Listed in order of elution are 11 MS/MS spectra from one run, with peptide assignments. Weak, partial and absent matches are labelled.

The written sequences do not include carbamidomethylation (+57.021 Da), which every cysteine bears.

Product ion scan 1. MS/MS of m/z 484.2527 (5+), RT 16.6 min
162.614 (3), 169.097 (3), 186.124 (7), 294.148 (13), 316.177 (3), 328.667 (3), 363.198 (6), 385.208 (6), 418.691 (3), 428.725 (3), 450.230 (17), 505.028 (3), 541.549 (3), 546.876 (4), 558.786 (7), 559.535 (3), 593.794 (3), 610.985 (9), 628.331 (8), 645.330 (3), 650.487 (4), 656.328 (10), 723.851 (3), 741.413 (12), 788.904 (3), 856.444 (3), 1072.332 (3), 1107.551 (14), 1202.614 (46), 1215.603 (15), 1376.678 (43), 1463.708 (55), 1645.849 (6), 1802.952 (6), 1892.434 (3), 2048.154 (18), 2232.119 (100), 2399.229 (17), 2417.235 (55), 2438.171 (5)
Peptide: GKGSFR(me)GHLSSSPQRPHHSSTR [very low, 35%]
What each peak is: 363.198: y3 | 450.230: y4 | 294.148: y5++ | 1202.614: y10 | 645.330: y11++ | 1376.678: y12 | 1463.708: y13 | 788.904: y14++ | 2232.119: y20 | 186.124: b2 | 610.985: b17+++ | 723.851: y13-NH3++ | 1107.551: y20-H2O++ | 169.097: b2-NH3 | 2417.235: precursor

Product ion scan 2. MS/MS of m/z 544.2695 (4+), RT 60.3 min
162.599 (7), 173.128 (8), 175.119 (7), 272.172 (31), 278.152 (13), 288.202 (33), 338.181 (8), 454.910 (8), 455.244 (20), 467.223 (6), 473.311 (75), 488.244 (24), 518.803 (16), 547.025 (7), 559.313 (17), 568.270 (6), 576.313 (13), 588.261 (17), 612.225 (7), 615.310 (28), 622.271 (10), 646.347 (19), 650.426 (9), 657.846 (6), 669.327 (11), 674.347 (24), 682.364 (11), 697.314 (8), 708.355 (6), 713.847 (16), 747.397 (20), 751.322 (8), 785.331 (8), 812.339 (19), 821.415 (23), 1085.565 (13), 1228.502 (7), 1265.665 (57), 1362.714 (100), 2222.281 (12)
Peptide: SIHETEDPNDNRYLLVMK [high, 99%]
Elemental formula: C93H148N26O32S | Error: +0.7 ppm | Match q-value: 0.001 | Cleavage: one end was not made by the enzyme
What each peak is: 278.152: y2 | 518.803: y8++ | 576.313: y9++ | 1265.665: y10 | 1362.714: y11 | 454.910: y11+++ | 338.181: b3 | 467.223: b4 | 568.270: b5 | 697.314: b6 | 812.339: b7 | 173.128: a2

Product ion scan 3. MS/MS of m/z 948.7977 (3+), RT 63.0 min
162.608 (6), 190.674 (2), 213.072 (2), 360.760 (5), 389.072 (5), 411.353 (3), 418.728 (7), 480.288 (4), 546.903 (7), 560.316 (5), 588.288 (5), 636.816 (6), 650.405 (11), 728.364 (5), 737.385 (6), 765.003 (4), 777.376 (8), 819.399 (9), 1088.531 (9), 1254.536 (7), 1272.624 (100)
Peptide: EGS(ph)PQDKRPVQAVVPSPATPSYPAER at M+1 [low, 60%]
What each peak is: 819.399: y7 | 1088.531: y10 | 588.288: y11++ | 1272.624: y12 | 636.816: y12++ | 777.376: b14-H2O++

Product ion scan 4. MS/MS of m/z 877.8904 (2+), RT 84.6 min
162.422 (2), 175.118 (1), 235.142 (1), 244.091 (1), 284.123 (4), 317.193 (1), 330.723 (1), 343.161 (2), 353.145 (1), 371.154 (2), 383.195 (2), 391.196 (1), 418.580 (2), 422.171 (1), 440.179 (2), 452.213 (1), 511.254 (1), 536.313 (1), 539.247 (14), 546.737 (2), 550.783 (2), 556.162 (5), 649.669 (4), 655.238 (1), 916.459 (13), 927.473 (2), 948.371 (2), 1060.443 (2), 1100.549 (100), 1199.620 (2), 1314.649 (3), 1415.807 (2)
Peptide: S(ph)SSVDVPSPGGMSAVAAR [very low, 35%]; alternatively SSS(ph)VDVPSPGGMSAVAAR [very low, 30%]; alternatively SS(ph)SVDVPSPGGMSAVAAR [very low, 20%]
The site of the modification is ambiguous.
What each peak is, assuming the first: 175.118: y1 | 317.193: y3 | 916.459: y10 | 1100.549: y12 | 550.783: y12++ | 1199.620: y13 | 1314.649: y14 | 556.162: b5 | 655.238: b6 | 244.091: b3-H3PO4 | 343.161: b4-H3PO4

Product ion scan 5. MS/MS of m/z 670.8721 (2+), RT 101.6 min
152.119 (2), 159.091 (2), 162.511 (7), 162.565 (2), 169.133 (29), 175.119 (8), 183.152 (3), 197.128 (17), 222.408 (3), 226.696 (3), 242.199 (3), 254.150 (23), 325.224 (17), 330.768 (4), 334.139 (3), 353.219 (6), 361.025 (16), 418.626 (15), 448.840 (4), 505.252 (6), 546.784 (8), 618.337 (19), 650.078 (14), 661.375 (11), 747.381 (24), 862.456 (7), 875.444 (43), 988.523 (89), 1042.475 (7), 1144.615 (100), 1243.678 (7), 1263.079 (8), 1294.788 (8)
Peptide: PVGVLQELAMQR [high, 99%]
Elemental formula: C58H101N17O17S | Error: +1.1 ppm | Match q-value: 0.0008 | Cleavage: one end was not made by the enzyme
What each peak is: 175.119: y1 | 505.252: y4 | 618.337: y5 | 747.381: y6 | 875.444: y7 | 988.523: y8 | 1144.615: y10 | 1243.678: y11 | 197.128: b2 | 254.150: b3 | 353.219: b4 | 169.133: a2 | 325.224: a4

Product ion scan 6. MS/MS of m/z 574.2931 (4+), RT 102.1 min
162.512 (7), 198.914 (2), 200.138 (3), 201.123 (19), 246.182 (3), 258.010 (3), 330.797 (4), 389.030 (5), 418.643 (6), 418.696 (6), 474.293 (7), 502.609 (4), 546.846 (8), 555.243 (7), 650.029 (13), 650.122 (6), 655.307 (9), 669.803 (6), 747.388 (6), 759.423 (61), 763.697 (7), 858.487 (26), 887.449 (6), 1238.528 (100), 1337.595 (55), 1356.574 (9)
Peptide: DGEKNHIN(deam)AEEVVVGDLVEVK [low, 40%]; alternatively DGEKN(deam)HINAEEVVVGDLVEVK [low, 40%]
The site of the modification is ambiguous.
What each peak is, assuming the first: 246.182: y2 | 474.293: y4 | 759.423: y7 | 858.487: y8 | 555.243: b10++ | 1238.528: b11 | 1337.595: b12

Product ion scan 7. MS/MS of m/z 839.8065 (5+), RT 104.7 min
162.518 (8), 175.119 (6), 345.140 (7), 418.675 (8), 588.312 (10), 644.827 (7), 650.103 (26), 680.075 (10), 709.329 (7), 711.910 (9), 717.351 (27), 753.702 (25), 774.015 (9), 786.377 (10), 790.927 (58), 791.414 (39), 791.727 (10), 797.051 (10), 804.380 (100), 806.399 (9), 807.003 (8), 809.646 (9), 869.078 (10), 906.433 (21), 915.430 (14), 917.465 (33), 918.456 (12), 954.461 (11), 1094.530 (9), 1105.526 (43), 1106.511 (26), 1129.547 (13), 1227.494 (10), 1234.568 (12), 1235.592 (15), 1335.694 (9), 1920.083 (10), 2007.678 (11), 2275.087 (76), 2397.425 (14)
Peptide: QKEHEMAIHALKDQVACQSAISQEQVEGMLSENDALR at M+1 [fairly high, 90%]
Elemental formula: C173H285N53O62S3 | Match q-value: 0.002
What each peak is: 175.119: y1 | 588.312: y5 | 717.351: y6 | 804.380: y7 | 917.465: y8 | 1105.526: y10 | 1234.568: y11 | 644.827: b11++ | 797.051: b21+++ | 954.461: b25+++ | 786.377: y7-H2O | 1094.530: b19-NH3++ | 1129.547: b20-H2O++ | 345.140: internal SQE

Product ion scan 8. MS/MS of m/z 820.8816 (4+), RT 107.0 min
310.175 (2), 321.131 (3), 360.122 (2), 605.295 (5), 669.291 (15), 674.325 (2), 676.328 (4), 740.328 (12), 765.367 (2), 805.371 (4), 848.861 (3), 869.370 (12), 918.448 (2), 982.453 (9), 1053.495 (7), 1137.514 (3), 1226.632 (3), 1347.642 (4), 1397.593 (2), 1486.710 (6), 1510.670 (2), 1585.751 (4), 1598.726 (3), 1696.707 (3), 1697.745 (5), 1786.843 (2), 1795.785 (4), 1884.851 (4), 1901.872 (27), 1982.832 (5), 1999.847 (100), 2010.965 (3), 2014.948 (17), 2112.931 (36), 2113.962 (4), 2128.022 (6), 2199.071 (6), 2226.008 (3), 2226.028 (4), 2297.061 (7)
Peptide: VTQREHS(ph)NEHVTESVADLLALEAPM(ox)DYK at M+2 [low, 55%]; alternatively VT(ph)QREHSNEHVTESVADLLALEAPM(ox)DYK at M+2 [very low, 25%]
The site of the modification is ambiguous.
What each peak is, assuming the first: 310.175: y2 | 669.291: y5 | 740.328: y6 | 869.370: y7 | 982.453: y8 | 1053.495: y9 | 1397.593: b11 | 1999.847: b17 | 2112.931: b18 | 2226.028: b19 | 2297.061: b20 | 605.295: y5-CH4SO | 676.328: y6-CH4SO | 805.371: y7-CH4SO | 1696.707: b14-H2O | 848.861: b14-H2O++ | 1795.785: b15-H2O | 1786.843: b16-H3PO4 | 1901.872: b17-H3PO4 | 1982.832: b17-NH3 | 2014.948: b18-H3PO4 | 2128.022: b19-H3PO4 | 2199.071: b20-H3PO4 | 360.122: internal PM(ox)D

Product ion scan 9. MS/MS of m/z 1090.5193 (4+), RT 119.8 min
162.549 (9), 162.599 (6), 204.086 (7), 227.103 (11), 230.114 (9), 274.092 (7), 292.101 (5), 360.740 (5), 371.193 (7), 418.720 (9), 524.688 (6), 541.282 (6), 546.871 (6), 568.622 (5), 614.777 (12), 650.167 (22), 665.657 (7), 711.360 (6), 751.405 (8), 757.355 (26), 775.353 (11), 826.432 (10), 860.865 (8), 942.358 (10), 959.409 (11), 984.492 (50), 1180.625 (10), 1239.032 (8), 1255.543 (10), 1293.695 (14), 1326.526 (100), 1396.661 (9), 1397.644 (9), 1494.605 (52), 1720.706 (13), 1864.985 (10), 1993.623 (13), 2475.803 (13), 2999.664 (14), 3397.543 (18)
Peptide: AAEVVKQEEPVITQETLPAVTQM(ox)EPEPAPTADS(ph)PTDESAR at M+1 [medium, 70%]; alternatively AAEVVKQEEPVITQETLPAVTQM(ox)EPEPAPTADSPTDES(ph)AR at M+1 [very low, 10%]
The site of the modification is ambiguous.
What each peak is, assuming the first: 775.353: y7 | 942.358: y8 | 1326.526: y12 | 1494.605: y14 | 1720.706: y16 | 860.865: y16++ | 371.193: b4 | 984.492: b9 | 541.282: b10++ | 1180.625: b11 | 1293.695: b12 | 826.432: b15++ | 757.355: y7-H2O | 959.409: y9-H3PO4 | 614.777: y12-H3PO4++ | 227.103: internal EP | 230.114: internal TQ

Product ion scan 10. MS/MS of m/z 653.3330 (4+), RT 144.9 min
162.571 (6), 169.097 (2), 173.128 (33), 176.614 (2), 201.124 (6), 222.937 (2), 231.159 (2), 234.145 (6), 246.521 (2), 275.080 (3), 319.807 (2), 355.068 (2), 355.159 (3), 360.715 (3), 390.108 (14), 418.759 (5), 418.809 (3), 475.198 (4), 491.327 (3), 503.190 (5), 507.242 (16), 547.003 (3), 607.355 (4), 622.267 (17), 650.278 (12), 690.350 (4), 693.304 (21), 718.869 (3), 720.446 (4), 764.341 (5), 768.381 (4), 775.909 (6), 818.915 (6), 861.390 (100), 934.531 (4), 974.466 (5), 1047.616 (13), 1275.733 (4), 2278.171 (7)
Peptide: SICNDILDVLDKHLIPAAN(deam)SGESK [fairly high, 90%]
Elemental formula: C111H184N30O40S | Error: +0.8 ppm | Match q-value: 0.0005
What each peak is: 234.145: y2 | 507.242: y5 | 622.267: y6 | 693.304: y7 | 764.341: y8 | 861.390: y9 | 974.466: y10 | 201.124: b2 | 475.198: b4 | 818.915: b14++ | 173.128: a2 | 169.097: internal PA | 275.080: internal CN | 355.159: internal PAAN(deam) | 390.108: internal CND | 503.190: internal ICND

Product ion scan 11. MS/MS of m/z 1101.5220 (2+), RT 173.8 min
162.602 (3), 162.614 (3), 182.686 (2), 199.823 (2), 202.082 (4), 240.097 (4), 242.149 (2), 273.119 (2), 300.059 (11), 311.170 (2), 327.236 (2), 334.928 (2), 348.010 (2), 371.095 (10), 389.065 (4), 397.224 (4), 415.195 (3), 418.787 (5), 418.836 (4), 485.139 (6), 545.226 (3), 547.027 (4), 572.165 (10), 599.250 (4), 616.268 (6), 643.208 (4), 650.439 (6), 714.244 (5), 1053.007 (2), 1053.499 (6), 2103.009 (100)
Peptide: LATLQSVFEELSGIAASNANS(ph) [fairly high, 90%]
Elemental formula: C91H149N24O37P | Error: +1.9 ppm | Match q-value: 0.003 | Cleavage: one end was not made by the enzyme
What each peak is: 300.059: y2 | 371.095: y3 | 485.139: y4 | 572.165: y5 | 643.208: y6 | 714.244: y7 | 202.082: y2-H3PO4 | 273.119: y3-H3PO4 | 545.226: y6-H3PO4 | 616.268: y7-H3PO4 | 242.149: internal GIA

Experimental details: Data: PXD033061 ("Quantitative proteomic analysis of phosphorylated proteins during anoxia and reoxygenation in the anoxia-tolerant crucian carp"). The sample comes from Carassius carassius. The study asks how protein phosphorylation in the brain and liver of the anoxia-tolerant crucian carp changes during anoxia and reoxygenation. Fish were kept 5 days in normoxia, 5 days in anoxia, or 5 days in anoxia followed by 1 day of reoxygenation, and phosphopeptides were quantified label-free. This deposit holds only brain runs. Digest: trypsin. Spectrometer: Q Exactive.